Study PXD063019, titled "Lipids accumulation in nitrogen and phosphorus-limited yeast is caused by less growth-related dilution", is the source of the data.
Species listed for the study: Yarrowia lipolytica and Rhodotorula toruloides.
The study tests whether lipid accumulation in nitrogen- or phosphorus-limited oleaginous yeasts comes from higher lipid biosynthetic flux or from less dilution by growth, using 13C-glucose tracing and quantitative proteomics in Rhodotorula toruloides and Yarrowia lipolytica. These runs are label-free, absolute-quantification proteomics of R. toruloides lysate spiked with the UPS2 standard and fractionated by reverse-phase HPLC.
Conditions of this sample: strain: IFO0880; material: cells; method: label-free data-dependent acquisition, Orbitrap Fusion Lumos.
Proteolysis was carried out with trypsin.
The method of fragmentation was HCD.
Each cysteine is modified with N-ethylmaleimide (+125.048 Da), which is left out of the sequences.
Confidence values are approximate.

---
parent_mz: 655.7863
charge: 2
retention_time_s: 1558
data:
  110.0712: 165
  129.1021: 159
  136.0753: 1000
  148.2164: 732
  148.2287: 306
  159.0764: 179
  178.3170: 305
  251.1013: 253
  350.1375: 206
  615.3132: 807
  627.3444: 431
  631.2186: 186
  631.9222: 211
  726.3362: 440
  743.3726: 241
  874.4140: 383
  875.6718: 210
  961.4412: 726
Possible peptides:
  DAYSMQPQENK, probability 90%
Formula: C54H83N15O21S; Bond coverage: 4 of 10; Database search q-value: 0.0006; Peptide ends: one end was not made by the enzyme
Identified fragments:
y1-H2O	129.10
imm(Y)	136.08
a2	159.08
b3	350.14
y5	615.31
y6	743.37
y7	874.41
y8	961.44